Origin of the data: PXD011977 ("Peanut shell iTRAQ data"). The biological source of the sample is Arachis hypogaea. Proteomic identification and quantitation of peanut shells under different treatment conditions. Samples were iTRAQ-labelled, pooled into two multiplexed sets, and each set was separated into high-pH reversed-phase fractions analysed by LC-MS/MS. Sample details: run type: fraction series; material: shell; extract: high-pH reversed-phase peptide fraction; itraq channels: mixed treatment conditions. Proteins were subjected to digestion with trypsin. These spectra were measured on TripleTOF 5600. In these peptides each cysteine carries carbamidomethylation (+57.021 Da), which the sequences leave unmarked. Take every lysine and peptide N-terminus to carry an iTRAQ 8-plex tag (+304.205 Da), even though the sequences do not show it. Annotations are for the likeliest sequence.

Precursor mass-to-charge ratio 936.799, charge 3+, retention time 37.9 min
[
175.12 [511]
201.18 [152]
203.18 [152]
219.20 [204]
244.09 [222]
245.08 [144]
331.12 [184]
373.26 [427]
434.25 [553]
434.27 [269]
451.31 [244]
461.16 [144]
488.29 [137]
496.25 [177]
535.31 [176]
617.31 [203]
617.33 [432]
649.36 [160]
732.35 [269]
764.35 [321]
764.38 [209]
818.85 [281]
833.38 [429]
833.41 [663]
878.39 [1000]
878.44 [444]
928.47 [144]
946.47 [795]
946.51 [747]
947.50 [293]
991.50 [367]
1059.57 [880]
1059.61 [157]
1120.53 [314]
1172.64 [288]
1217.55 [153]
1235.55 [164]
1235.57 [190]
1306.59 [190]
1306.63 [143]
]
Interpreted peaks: {"y9": 1059.57, "y8": 946.47, "y7": 833.41, "y1": 175.12, "y5": 617.33, "y3": 373.26, "b6": 991.50, "b7": 1120.53, "y10": 1172.64, "y6": 732.35, "internal-NE": 244.09, "b4": 764.38, "b9": 1306.59, "b8": 1235.57, "b2": 535.31, "b8-H2O": 1217.55, "internal-ED": 245.08, "y8-H2O": 928.47, "y4": 488.29}
Top hit: ETNDNLEDASNELILTDEDVVR - 0.99
Modifications: only the fixed ones
Calculated mass: 2807.3615 Da
Neutral mass: 2807.375 Da